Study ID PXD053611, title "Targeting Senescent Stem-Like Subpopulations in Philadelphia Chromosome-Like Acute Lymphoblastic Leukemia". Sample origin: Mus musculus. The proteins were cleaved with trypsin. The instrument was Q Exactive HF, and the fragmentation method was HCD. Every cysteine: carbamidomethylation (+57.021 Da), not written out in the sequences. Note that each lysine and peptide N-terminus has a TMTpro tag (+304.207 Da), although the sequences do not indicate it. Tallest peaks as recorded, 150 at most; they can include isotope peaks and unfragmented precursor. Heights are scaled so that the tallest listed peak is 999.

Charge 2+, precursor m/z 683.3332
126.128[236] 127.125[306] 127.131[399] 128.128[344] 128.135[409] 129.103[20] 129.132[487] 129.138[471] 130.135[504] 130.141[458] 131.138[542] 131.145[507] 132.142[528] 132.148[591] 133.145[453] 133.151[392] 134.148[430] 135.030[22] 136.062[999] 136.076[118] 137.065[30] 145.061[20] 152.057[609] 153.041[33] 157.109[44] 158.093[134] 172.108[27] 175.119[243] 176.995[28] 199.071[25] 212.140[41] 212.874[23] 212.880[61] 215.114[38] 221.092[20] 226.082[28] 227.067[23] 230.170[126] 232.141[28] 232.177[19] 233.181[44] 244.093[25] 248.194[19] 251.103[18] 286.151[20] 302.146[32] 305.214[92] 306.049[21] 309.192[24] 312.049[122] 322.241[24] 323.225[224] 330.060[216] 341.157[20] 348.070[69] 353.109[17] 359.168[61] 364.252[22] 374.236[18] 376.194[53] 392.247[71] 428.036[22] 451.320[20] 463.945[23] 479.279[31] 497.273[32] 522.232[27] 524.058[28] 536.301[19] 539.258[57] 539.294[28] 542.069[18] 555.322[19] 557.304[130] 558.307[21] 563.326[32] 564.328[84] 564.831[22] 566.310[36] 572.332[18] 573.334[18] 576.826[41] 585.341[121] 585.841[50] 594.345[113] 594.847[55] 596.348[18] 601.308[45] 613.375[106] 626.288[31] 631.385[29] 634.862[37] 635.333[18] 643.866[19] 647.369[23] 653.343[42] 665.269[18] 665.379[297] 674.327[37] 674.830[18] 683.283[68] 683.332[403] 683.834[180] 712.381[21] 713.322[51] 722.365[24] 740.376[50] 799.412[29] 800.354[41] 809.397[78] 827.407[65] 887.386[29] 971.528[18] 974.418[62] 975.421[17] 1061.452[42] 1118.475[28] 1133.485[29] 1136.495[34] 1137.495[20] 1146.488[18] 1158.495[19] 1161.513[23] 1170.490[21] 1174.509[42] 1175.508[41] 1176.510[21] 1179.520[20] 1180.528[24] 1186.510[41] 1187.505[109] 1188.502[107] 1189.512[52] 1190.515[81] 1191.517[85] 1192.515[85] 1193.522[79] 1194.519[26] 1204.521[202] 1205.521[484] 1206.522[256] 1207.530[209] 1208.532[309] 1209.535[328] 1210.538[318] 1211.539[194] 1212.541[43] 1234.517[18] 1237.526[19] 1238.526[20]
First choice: SSSSSSYGSGR (0.99)
PTMs: only the fixed ones
Elemental formula: C48[13C]7H89N15[15N]2O23
Calculated mass: 1364.6493 Da
Precursor error: +1.9 ppm
Bond coverage: 9 of 10
Measured neutral mass: 1364.652 Da
Residues the ladder does not order: G8-S9
Ion assignments:
ion	m/z
y1	175.12
y2	232.14
y4	376.19
y5	539.26
y6	626.29
y7	713.32
y8	800.35
y9	887.39
y10	974.42
b1	392.25
b2	479.28
b3	566.31
b4	653.34
b5	740.38
b6	827.41
y1-H2O	157.11
y1-NH3	158.09
y2-NH3	215.11
y3-NH3	302.15
y4-NH3	359.17
y5-NH3	522.23
b4-H2O	635.33
b5-H2O	722.37
b6-H2O	809.40
a1	364.25
a5	712.38
a6	799.41
prec-H2O^2	674.33
prec^2	683.33
imm. Y	136.08
intact tag	305.21
tag reporter	126.13
tag reporter	127.13
tag reporter	127.13
tag reporter	128.13
tag reporter	128.14
tag reporter	129.13
tag reporter	129.14
tag reporter	130.14
tag reporter	130.14
tag reporter	131.14
tag reporter	131.15
tag reporter	132.14
tag reporter	132.15
tag reporter	133.15
tag reporter	133.15
tag reporter	134.15
prec-H2O^2+i	674.83
prec^2+i	683.83
y10+i	975.42